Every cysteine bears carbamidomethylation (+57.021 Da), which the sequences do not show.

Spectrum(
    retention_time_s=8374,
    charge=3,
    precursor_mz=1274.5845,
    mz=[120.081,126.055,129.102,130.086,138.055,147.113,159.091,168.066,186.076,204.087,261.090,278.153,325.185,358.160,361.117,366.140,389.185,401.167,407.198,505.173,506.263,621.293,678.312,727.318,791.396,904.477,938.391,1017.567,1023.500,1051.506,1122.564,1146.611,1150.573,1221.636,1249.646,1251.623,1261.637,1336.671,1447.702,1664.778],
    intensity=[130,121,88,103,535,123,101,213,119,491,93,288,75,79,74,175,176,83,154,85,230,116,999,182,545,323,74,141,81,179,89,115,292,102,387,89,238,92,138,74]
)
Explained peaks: 147.113 (y1), 278.153 (y2), 407.198 (y3), 506.263 (y4), 621.293 (y5), 678.312 (y6), 791.396 (y7), 904.477 (y8), 1017.567 (y9), 1146.611 (y10), 1261.637 (y11), 1447.702 (y12), 261.090 (b2), 727.318 (b5), 1051.506 (b8), 1150.573 (b9), 1249.646 (b10), 1336.671 (b11), 129.102 (y1-H2O), 130.086 (y1-NH3), 389.185 (y3-H2O), 1664.778 (b14-H2O), 1221.636 (a10), 325.185 (internal PNI), 358.160 (internal DEL), 361.117 (internal CEA), 401.167 (internal GDVE), 120.081 (immonium F), 159.091 (immonium W)
Candidate peptides:
1) MEYFRPNIVVSGCEAFEEDTWDELLIGDVEMK, firm
PTMs: only the fixed ones
Formula: C169H253N39O56S3
Mass error: +0.2 ppm
Intensity explained: 73%
Source protein: Mitochondrial amidoxime reducing component 2 (Mtarc2, Q922Q1)
Protein positions: 235-266
Protein's organism: Mus musculus

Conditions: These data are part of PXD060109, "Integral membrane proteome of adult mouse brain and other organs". Organism: Mus musculus. Conditions of this sample: genotype: wild type; material: kidney; extract: integral membrane fraction (carbonate-extracted); time: adult. Digest: trypsin.